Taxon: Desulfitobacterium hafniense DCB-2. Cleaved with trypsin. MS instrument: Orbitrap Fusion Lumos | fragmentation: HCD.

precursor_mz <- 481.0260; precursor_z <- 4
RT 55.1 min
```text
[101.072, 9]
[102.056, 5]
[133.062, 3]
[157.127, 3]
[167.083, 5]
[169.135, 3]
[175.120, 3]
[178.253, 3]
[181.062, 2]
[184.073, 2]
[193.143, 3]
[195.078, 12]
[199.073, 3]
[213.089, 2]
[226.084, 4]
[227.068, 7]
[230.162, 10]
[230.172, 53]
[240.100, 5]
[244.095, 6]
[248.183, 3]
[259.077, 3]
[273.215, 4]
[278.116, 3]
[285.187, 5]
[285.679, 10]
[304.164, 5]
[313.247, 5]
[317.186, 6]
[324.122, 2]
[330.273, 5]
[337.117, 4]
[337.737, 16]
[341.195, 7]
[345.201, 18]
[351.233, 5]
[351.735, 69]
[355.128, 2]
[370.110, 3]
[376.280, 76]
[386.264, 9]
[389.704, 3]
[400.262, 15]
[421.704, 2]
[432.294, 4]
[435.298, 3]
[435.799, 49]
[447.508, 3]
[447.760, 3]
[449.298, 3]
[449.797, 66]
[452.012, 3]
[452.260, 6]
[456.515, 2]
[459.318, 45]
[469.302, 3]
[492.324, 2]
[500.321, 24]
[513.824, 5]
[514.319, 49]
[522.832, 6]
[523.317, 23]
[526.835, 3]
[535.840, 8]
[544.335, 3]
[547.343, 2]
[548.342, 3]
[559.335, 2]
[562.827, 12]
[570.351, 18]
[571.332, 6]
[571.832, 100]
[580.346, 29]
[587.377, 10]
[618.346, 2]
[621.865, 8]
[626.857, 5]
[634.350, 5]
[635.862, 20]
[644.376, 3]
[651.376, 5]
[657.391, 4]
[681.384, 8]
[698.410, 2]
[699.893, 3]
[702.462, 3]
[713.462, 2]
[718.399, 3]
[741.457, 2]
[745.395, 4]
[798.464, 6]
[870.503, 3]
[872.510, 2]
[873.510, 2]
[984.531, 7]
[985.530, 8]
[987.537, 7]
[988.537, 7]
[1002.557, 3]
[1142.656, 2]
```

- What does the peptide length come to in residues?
  Length: 10 residues.

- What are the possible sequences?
  [TMT6plex]-DK[TMT6plex]PVEDQQM[Oxidation]K[TMT6plex]
Estimated confidence: 0.99

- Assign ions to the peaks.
  571.83: b(6)++
376.28: y(1)
351.74: b(2)++
449.80: b(4)++
230.17: intact tag
514.32: b(5)++
459.32: y(2)-CH4SO
523.32: y(2)
635.86: b(7)++
345.20: b(1)
400.26: b(3)++
562.83: b(6)-H2O++
587.38: y(3)-CH4SO
101.07: imm. Q
244.10: internal-DQ
102.06: imm. E
651.38: y(3)
634.35: y(3)-NH3
626.86: b(7)-H2O++
702.46: b(2)
699.89: b(8)++
1142.66: b(6)

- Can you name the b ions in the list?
  b1, b2, b3, b4, b5, b6, b7 and b8.

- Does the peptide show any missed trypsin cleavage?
  No missed sites.

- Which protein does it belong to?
  Peptidyl-prolyl cis-trans isomerase (Dhaf_2997, B8FYU7), residues 153 to 162.